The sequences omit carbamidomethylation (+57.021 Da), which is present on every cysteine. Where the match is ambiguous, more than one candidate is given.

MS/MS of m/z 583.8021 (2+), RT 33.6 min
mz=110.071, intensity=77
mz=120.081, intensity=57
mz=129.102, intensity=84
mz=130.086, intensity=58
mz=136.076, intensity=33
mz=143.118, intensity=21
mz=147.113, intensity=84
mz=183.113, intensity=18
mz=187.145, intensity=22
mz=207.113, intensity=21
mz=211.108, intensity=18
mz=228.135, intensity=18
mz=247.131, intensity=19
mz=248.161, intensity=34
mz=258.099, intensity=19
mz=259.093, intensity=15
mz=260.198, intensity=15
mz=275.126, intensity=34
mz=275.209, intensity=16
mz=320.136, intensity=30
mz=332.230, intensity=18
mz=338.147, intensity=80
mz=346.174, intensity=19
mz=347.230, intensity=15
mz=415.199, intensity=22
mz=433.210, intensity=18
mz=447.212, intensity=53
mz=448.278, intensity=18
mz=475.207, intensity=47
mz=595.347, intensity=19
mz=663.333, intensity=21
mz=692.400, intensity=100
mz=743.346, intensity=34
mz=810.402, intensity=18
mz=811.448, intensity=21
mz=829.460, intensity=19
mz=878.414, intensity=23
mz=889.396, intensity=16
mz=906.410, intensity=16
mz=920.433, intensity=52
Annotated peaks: y_1 +K 147.11, y_2 +I 260.20, y_3 +S 347.23, y_4 +T 448.28, y_5 +F 595.35, y_6 +P 692.40, y_7 +H 829.46, b_3 +AEH 338.15, b_4 +H 475.21, y_1-H2O 129.10, y_1-NH3 130.09, y_7-H2O 811.45, b_3-H2O 320.14, b_8-H2O 889.40, a_4 447.21, int HH-CO 247.13, int HH 275.13, int PFTS 433.21, imm. H 110.07, imm. F 120.08
Call: AEHHPFTSIK, probability 0.99
Molecular formula: C53H79N15O15
Theoretical neutral mass: 1165.5880 Da
Mass error: +1.4 ppm
Intensity explained: 65%
Bond coverage: 7 of 9
Source protein: Aspartate--tRNA ligase (aspS, Q8RGJ4)
Neutral mass: 1165.590 Da

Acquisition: The biological material was derived from Fusobacterium nucleatum subsp. nucleatum ATCC 23726. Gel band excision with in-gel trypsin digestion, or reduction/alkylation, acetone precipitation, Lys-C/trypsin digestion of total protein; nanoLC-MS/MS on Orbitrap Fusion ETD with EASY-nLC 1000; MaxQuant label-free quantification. Conditions of this sample: strain: ATCC 23726; material: cells; genome: NZ_CP028109.1. Proteolysis was carried out with trypsin. Precursors were fragmented using HCD; instrument: Orbitrap Fusion.